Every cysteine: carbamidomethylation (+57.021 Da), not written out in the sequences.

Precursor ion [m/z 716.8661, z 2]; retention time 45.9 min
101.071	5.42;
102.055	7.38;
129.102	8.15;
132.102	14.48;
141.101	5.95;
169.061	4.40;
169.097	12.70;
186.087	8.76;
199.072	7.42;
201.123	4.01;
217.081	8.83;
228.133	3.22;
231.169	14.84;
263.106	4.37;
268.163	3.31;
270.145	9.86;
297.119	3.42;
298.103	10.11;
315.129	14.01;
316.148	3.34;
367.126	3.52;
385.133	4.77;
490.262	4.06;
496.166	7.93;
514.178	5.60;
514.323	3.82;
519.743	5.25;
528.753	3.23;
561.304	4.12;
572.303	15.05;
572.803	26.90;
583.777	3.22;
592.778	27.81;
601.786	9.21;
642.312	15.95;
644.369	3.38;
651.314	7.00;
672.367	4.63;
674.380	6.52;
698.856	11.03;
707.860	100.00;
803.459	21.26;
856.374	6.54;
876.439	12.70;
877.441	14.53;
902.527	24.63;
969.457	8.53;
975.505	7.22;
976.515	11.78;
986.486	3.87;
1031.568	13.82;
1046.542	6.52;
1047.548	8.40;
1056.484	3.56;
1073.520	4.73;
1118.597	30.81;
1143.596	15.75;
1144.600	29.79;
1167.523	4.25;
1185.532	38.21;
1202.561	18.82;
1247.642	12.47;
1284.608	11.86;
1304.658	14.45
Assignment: QGESEVSRISEVL
Confidence in the match: 99%
Not ruled out: none in contention
Mass error: -2.0 ppm; Backbone bonds with an ion: 10 of 12; Species: Homo sapiens; Residues the ladder does not order: S7-I9
Assignments:
m/z 132.10: y(1)
m/z 231.17: y(2)
m/z 803.46: y(7)
m/z 902.53: y(8)
m/z 1031.57: y(9)
m/z 1118.60: y(10)
m/z 1247.64: y(11)
m/z 1304.66: y(12)
m/z 186.09: b(2)
m/z 315.13: b(3)
m/z 986.49: b(9)
m/z 1073.52: b(10)
m/z 1202.56: b(11)
m/z 601.79: b(11)^2
m/z 651.31: b(12)^2
m/z 169.06: b(2)-NH3
m/z 297.12: b(3)-H2O
m/z 298.10: b(3)-NH3
m/z 385.13: b(4)-NH3
m/z 514.18: b(5)-NH3
m/z 856.37: b(8)-NH3
m/z 969.46: b(9)-NH3
m/z 1056.48: b(10)-NH3
m/z 528.75: b(10)-NH3^2
m/z 1185.53: b(11)-NH3
m/z 592.78: b(11)-H2O^2
m/z 1284.61: b(12)-NH3
m/z 642.31: b(12)-H2O^2
m/z 101.07: a(1)
m/z 707.86: precursor-H2O^2
m/z 199.07: internal ES-H2O
m/z 201.12: internal IS
m/z 217.08: internal ES
m/z 316.15: internal SEV
m/z 102.06: imm E

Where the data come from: Species sampled: Homo sapiens. Fragmented using HCD.